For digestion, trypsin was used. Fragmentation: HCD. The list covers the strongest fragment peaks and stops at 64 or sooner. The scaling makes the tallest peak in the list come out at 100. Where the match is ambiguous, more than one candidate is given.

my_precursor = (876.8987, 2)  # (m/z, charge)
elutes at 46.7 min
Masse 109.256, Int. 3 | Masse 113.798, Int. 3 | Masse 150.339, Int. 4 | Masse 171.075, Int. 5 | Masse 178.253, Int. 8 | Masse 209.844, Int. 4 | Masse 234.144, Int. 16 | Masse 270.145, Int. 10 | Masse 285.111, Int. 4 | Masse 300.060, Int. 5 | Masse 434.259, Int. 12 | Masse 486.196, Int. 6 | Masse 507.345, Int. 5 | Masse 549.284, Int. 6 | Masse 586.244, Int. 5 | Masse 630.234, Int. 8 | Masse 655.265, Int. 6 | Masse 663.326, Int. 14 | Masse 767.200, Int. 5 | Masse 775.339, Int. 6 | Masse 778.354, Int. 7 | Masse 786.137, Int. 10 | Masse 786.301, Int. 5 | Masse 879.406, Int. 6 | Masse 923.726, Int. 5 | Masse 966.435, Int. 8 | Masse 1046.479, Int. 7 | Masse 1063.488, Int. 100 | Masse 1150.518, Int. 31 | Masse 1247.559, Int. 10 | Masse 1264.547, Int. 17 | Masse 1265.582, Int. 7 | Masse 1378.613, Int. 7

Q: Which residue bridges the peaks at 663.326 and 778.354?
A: Gap: 115.028 | Match: aspartate (D) | Residue mass: 115.027

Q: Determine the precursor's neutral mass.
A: It comes to 1751.783 Da, via (m/z − 1.00728) × 2.

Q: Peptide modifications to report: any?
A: Modifications to report: none.

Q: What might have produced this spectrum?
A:
1) VSTSNNSPSTDNDSISK	0.99

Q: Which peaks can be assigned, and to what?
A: [(1063.49, "y10"), (1150.52, "y11"), (1264.55, "y12"), (234.14, "y2"), (663.33, "y6"), (434.26, "y4"), (270.15, "b3-H2O"), (630.23, "internal-PSTDND"), (966.44, "y9"), (1378.61, "y13"), (778.35, "y7"), (775.34, "y15-NH3++"), (879.41, "y8"), (549.28, "y5"), (586.24, "b6-NH3")]

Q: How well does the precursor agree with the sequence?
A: The m/z calculates to 876.8978, so the error is +1.1 ppm.

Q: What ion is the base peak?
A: The identity of the m/z 1063.488 peak is y10: the last 10 residues (PSTDNDSISK), charge 1+.

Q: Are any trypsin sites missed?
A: No missed sites.

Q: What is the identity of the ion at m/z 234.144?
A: Ion: y2. m/z: 234.144. Corresponds to the last 2 residues (SK), charge 1+.